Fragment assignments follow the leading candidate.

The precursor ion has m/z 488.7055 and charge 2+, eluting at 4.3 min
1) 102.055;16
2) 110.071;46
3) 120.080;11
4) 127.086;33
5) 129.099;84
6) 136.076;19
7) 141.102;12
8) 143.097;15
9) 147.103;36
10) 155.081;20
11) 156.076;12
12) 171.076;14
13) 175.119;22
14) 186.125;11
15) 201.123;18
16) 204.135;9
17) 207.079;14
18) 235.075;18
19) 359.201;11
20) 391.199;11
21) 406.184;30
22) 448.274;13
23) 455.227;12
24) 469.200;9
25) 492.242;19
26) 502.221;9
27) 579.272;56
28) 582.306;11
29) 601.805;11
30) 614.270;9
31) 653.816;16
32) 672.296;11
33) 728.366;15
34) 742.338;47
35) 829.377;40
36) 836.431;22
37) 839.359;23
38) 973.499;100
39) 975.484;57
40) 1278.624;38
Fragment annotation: 102.055: imm(E), 136.076: imm(Y), 171.076: b2-CH4SO+, 175.119: y1+, 207.079: a2+, 235.075: b2+, 406.184: y7-H2O++, 492.242: y4+, 579.272: y5+, 742.338: y6+, 829.377: y7+
Candidates:
- M(+15.99)SYSTSER, high
Mods: oxidation on M1 | Molecular formula: C38H61N11O17S | Explained intensity: 30% | Cleavages seen: 5 of 7 | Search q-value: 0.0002 | Observed mass: 975.396 Da | Order not fixed by the main ion series: T5-E7

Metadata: Proteolysis: trypsin.